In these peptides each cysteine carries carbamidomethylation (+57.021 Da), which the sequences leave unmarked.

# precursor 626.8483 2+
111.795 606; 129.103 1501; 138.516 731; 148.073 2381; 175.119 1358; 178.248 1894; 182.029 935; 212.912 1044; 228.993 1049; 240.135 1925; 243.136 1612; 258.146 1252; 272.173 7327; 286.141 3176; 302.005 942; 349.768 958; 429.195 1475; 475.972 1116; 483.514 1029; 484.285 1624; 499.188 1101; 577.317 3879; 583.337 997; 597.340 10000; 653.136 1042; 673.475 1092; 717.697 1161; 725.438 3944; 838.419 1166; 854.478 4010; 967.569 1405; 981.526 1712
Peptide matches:
1. VGELEKPVEPR (0.99)
PTMs: none; Mass error: -0.2 ppm; Explained intensity: 65%; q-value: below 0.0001; Source protein: Nose resistant-to-fluoxetine protein N-terminal domain-containing protein (oac-20, O45470); Position in protein: 687-697; Species: Caenorhabditis elegans; Observed mass: 1251.682 Da; Order not shown by the fragments: G2-E3, P7-E9
Labelled peaks:
111.795 606 "unknown"; 129.103 1501 "a2"; 138.516 731 "unknown"; 148.073 2381 "unknown"; 175.119 1358 "y1"; 178.248 1894 "unknown"; 182.029 935 "unknown"; 212.912 1044 "unknown"; 228.993 1049 "unknown"; 240.135 1925 "unknown"; 243.136 1612 "int(EL)"; 258.146 1252 "a3"; 272.173 7327 "y2"; 286.141 3176 "b3"; 302.005 942 "unknown"; 349.768 958 "unknown"; 429.195 1475 "unknown"; 475.972 1116 "unknown"; 483.514 1029 "unknown"; 484.285 1624 "y8^2+"; 499.188 1101 "unknown"; 577.317 3879 "y10^2+"; 583.337 997 "unknown"; 597.340 10000 "y5"; 653.136 1042 "unknown"; 673.475 1092 "unknown"; 717.697 1161 "unknown"; 725.438 3944 "y6"; 838.419 1166 "unknown"; 854.478 4010 "y7"; 967.569 1405 "y8"; 981.526 1712 "b9"

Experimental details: Source organism: Caenorhabditis elegans. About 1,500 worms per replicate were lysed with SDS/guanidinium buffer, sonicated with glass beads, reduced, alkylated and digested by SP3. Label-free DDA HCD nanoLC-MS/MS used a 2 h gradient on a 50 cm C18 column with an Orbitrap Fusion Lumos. Sample details: material: whole body; genotype: wild type; treatment: Pseudomonas lurida MYb11; time: 12 h post L4 (young adult); medium: peptone-free medium plates. Protein digestion was performed with trypsin. Which instrument and fragmentation? Orbitrap Fusion Lumos and HCD.